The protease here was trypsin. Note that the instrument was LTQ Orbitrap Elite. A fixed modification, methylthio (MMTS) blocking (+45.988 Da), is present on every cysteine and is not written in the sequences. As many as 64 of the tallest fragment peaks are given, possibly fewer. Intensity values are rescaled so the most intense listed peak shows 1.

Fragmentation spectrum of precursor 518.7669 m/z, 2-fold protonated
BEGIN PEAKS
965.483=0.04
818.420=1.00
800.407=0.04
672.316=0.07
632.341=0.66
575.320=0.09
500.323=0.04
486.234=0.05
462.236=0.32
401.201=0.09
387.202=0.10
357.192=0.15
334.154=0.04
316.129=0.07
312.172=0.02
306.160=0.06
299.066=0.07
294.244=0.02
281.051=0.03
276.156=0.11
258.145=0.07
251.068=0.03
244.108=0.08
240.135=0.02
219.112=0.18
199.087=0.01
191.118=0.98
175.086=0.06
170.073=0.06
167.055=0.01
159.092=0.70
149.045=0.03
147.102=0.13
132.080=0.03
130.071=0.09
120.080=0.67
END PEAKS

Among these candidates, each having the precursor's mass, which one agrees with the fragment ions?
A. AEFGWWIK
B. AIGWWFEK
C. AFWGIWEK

C: AFWGIWEK. Looking at matched b and y ions, we get 1 for A, 2 for B and 7 for C.

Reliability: 99%
Assignments: 120.080 immonium F, 159.092 immonium W, 191.118 a2, 219.112 b2, 244.108 internal WG, 258.145 y2-H2O, 276.156 y2, 306.160 internal FW-CO, 316.129 internal WE, 334.154 internal FW, 357.192 internal WGI, 401.201 y6-NH3++, 462.236 y3, 486.234 internal GIWE, 575.320 y4, 632.341 y5, 800.407 y6-H2O, 818.420 y6, 965.483 y7